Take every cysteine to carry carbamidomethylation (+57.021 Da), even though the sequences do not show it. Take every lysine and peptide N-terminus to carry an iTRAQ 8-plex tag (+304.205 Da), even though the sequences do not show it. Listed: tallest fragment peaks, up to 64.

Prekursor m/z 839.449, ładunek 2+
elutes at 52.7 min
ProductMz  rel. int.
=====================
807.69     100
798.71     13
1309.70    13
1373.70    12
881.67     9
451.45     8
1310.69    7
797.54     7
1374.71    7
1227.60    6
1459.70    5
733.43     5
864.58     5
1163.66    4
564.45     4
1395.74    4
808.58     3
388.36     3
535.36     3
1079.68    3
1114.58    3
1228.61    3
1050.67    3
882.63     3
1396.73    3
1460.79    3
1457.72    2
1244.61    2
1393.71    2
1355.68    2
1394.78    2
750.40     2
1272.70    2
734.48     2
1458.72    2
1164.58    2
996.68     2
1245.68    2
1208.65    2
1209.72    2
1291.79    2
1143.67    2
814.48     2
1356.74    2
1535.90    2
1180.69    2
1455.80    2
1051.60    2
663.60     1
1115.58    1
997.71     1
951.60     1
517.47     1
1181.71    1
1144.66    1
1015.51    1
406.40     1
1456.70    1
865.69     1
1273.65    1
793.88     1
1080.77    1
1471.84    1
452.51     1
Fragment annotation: 451.45 [y1 +K], 564.45 [y2 +L], 881.67 [y4 +W[Dioxidation]V], 535.36 [b2 +TE], 797.54 [b4 +M[Oxidation]D], 1114.58 [b6 +W[Dioxidation]V], 1227.60 [b7 +L], 864.58 [y4-17], 452.51 [y1 isotope], 865.69 [y4-17 isotope], 882.63 [y4 isotope], 1115.58 [b6 isotope], 1228.61 [b7 isotope]
Peptide: TEM[Oxidation]DW[Dioxidation]VLK
Confidence: low
Neutral mass: 1676.883 Da

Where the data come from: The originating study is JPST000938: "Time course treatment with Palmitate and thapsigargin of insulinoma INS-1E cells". The material is from Rattus rattus. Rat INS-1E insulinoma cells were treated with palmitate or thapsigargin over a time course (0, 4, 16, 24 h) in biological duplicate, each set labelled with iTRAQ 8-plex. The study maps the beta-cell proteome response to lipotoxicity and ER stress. Experimental condition: material: INS-1E insulinoma cells; strain: INS-1E. Digested with trypsin. The mass spectrometer used was LTQ Orbitrap Velos, with CID as the fragmentation method. Low-resolution MS/MS; allow 0.5 m/z on fragment masses.